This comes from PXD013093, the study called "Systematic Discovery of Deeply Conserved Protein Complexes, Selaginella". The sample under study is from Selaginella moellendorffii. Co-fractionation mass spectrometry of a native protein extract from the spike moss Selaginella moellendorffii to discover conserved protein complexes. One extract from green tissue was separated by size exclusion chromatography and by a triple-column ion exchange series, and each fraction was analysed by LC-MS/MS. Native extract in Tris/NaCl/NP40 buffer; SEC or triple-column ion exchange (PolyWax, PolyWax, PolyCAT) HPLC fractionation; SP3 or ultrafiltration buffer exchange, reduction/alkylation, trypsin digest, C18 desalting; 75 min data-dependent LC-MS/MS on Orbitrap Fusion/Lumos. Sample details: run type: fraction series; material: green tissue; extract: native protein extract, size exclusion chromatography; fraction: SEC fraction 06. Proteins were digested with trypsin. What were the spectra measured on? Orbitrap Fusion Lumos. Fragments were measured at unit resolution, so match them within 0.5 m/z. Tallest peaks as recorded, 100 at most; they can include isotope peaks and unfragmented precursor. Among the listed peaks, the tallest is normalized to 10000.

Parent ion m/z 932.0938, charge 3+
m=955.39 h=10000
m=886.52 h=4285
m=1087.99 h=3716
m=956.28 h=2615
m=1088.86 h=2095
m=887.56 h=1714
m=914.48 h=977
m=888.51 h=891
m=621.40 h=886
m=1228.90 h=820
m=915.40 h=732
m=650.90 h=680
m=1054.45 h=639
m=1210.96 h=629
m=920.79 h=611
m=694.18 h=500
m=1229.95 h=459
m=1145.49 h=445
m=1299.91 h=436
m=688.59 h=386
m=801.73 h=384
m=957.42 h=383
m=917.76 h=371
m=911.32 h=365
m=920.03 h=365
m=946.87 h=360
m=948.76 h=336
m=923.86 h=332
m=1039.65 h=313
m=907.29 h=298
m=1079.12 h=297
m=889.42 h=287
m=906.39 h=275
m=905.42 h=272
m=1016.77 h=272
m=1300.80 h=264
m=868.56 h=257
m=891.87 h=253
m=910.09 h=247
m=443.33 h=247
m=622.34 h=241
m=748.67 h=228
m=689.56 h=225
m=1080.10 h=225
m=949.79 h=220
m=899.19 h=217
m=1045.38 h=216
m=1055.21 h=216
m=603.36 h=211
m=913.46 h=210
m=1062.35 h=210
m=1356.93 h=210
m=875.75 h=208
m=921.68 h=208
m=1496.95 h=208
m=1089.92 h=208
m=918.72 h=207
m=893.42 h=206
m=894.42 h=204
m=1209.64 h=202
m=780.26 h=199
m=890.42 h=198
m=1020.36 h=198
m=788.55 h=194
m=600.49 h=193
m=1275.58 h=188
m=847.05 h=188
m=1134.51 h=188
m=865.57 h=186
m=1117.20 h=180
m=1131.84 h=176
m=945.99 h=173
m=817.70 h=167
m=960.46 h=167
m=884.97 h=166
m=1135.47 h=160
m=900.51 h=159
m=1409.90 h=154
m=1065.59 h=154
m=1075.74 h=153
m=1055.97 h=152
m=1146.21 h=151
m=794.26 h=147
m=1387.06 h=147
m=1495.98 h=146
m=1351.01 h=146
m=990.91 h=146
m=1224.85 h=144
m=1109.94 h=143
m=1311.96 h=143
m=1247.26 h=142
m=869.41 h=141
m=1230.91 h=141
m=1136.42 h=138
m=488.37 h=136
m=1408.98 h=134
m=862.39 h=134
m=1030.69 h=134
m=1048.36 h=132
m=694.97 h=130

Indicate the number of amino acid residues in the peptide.
27 residues long.

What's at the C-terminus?
Arginine, symbol R.

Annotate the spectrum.
603.36: b6-H2O | 621.40: b6 | 622.34: b6 M+1 | 688.59: y6 | 689.56: y6 M+1 | 694.18: y13²⁺ | 748.67: b15²⁺ | 801.73: y7 | 868.56: b9-H2O | 869.41: b9-H2O M+1 | 886.52: b9 | 887.56: b9 M+1 | 955.39: y18²⁺ | 1016.77: y9 | 1087.99: y21²⁺ | 1299.91: y12 | 1300.80: y12 M+1

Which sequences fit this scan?
SSSDEDPPAPPQEASPADSQIEALEAR (prob. 99%)

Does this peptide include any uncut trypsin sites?
No.

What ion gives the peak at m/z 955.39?
The m/z 955.39 peak is y18²⁺, meaning the last 18 residues (PPQEASPADSQIEALEAR), charge 2+.